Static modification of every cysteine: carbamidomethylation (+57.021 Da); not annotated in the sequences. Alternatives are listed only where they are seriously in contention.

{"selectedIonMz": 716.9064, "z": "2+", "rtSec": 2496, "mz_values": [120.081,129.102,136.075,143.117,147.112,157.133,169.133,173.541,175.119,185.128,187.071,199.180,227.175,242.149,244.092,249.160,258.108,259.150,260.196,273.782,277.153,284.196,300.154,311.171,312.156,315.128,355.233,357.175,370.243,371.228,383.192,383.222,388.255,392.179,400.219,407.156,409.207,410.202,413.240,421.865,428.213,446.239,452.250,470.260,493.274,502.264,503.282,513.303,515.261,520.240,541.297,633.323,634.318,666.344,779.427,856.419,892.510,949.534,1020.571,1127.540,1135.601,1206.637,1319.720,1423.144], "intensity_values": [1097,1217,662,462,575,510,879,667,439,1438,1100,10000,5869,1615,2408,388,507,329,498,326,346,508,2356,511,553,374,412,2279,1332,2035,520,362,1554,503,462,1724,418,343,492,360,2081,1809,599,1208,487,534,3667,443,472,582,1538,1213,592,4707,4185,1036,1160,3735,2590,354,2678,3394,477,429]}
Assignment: ILADAGLLYDQLK (confidence 75%) or LLADAGLLYDQLK (confidence 20%)
I/L variants: identical fragment masses.
Explained peaks for the leading candidate: 199.180 is a2, 227.175 is b2, 666.344 is y5, 779.427 is y6, 949.534 is y8, 503.282 is y4, 1206.637 is y11, 1135.601 is y10, 1020.571 is y9, 244.092 is internal-DQ, 300.154 is internal-LAD, 357.175 is internal-DQL, 371.228 is y3-NH3, 407.156 is internal-YDQ, 242.149 is internal-QL, 388.255 is y3, 541.297 is b6, 185.128 is internal-LA, 370.243 is y3-H2O, 129.102 is y1-H2O, 892.510 is y7, 187.071 is internal-AD, 136.075 is Imm-Y, 520.240 is internal-LYDQ, 147.112 is y1, 157.133 is internal-LA-CO, 284.196 is internal-GLL, 258.108 is internal-ADA, 392.179 is internal-LYD, 260.196 is y2, 413.240 is b4, 1319.720 is y12, 513.303 is a6, 355.233 is internal-AGLL, 249.160 is internal-LY-CO, 315.128 is internal-ADAG, 277.153 is internal-LY

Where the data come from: Digestion enzyme: trypsin. Mass spectrometer: Orbitrap Fusion.